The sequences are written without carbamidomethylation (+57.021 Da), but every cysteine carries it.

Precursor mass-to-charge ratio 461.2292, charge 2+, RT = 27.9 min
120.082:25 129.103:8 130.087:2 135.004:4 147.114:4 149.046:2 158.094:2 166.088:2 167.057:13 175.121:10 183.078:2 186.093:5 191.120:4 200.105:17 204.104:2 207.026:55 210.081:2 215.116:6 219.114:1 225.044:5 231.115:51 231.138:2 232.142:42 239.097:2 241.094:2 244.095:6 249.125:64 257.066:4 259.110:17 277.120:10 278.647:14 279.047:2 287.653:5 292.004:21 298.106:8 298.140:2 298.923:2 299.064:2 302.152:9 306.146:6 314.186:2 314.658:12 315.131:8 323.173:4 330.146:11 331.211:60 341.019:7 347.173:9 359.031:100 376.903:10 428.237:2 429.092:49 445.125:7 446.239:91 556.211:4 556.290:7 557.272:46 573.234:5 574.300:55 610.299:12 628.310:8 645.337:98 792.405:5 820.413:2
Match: EFAQDVGR [0.99]
Molecular formula: C39H60N12O14 | Calculated monoisotopic mass: 920.4352 Da | From protein: Transcription intermediary factor 1-beta (TRIM28, Q13263) | Protein positions: 760-767 | Measured neutral mass: 920.444 Da | Order not fixed by the main ion series: none
Fragment ions:
mz,ion
175.121,y1+
232.142,y2+
331.211,y3+
446.239,y4+
574.300,y5+
287.653,y5++
645.337,y6+
323.173,y6++
792.405,y7+
277.120,b2+
158.094,y1-NH3+
215.116,y2-NH3+
314.186,y3-NH3+
556.290,y5-H2O+
557.272,y5-NH3+
278.647,y5-H2O++
628.310,y6-NH3+
314.658,y6-NH3++
259.110,b2-H2O+
330.146,b3-H2O+
573.234,b5-H2O+
249.125,a2+
191.120,internal-FA-CO
200.105,internal-AQ
219.114,internal-FA
244.095,internal-QD
315.131,internal-AQD
347.173,internal-FAQ
120.082,F immonium

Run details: Taxonomy: Homo sapiens. Ions fragmented via HCD.